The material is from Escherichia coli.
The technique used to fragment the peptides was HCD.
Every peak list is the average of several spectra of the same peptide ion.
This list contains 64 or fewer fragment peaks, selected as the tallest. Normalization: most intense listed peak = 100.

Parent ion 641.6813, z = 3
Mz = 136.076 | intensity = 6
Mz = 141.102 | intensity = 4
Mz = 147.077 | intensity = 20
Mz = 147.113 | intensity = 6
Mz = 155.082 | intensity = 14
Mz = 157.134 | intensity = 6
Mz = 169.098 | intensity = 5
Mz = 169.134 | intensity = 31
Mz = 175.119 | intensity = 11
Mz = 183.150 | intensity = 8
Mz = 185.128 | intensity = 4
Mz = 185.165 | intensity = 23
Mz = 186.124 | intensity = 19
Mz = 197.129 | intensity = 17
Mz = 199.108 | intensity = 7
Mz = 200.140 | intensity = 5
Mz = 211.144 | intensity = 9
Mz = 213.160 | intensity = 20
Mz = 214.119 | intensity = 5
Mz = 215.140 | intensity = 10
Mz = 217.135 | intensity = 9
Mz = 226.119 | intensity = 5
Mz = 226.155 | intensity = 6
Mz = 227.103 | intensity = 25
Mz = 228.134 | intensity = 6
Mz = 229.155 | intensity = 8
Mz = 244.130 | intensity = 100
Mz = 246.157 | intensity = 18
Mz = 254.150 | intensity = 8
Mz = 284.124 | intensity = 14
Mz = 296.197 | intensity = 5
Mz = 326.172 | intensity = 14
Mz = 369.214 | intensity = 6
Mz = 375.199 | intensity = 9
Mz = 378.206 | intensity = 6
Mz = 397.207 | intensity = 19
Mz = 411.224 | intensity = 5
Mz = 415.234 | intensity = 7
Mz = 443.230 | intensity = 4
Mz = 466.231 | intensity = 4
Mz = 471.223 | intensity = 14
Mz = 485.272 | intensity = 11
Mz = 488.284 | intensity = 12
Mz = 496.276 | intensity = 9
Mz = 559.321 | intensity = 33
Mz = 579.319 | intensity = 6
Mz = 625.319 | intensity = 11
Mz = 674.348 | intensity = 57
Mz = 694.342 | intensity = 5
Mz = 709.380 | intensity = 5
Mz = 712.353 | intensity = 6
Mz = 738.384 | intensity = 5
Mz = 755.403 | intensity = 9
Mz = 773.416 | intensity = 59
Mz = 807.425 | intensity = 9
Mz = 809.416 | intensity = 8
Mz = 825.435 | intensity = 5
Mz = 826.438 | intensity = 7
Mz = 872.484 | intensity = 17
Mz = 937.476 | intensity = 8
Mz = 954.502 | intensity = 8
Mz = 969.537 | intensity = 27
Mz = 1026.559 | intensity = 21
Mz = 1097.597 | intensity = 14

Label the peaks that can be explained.
GP internal 155.082 | AI-CO internal 157.134 | PV-CO internal 169.134 | y1 175.119 | AI internal 185.128 | a2 185.165 | PV internal 197.129 | IN-CO internal 200.140 | b2 213.160 | AGP internal 226.119 | IN internal 228.134 | y2 246.157 | GPV internal 254.150 | PVV internal 296.197 | y3 375.199 | y7-H2O 2+ 378.206 | PVVD internal 411.224 | y9 2+ 485.272 | y4 488.284 | y5 559.321 | y6 674.348 | b8-NH3 738.384 | b8 755.403 | y7 773.416 | b9-NH3 809.416 | b9 826.438 | y8 872.484 | b11-NH3 937.476 | b11 954.502 | y9 969.537 | y10 1026.559 | y11 1097.597

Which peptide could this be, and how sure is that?
LVINSGNGAAGPVVDAIEAR
Reliability: 0.99

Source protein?
Phosphomannomutase (manB, P24175), residues 173 to 192.

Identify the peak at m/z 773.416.
Identity of m/z 773.416: y7 - the last 7 residues (VDAIEAR), charge 1+.

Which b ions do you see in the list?
b2, b8, b9 and b11.

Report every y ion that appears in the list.
y1, y2, y3, y4, y5, y6, y7, y8, y9, y10 and y11.